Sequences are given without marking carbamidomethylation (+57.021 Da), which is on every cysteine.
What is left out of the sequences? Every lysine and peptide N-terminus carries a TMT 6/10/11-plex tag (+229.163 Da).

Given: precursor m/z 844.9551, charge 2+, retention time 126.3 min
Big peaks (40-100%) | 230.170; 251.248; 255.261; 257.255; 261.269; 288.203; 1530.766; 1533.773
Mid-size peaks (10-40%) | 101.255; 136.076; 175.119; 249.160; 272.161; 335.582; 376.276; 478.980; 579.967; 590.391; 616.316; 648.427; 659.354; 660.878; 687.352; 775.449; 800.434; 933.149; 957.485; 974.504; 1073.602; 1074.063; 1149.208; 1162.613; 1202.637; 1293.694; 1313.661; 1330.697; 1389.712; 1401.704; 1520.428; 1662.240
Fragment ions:
mz,ion
175.119,y1 +R
288.203,y2 +L
1073.602,y10
1202.637,y11 +E
1330.697,y12 +Q
616.316,b3 +EQE
687.352,b4 +A
800.434,b5 +L
974.504,b7 +SS
1401.704,b11
1313.661,y12-17
659.354,a4
272.161,internal-ALS
230.170,intact tag
ID: EQEALSSQLADLR
Confidence: 0.99
Modifications: only the fixed ones
Cleavages seen: 8 of 12
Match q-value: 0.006
Protein's organism: Mytilus galloprovincialis
Precursor neutral mass: 1687.896 Da
Residues the ladder does not order: Q8-D11

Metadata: Sample organism: Mytilus galloprovincialis. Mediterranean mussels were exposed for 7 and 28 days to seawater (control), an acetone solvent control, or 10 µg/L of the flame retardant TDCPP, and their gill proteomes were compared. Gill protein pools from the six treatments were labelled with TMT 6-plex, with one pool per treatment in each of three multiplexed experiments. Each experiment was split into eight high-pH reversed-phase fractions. The sample: run type: fraction series; material: gills; mixed conditions: control, solvent control (acetone) and TDCPP 10 µg/L at 7 and 28 days; extract: high pH reversed-phase peptide fraction; fraction: fraction 2. Protein digestion was performed with trypsin. Data acquired on LTQ Orbitrap Elite.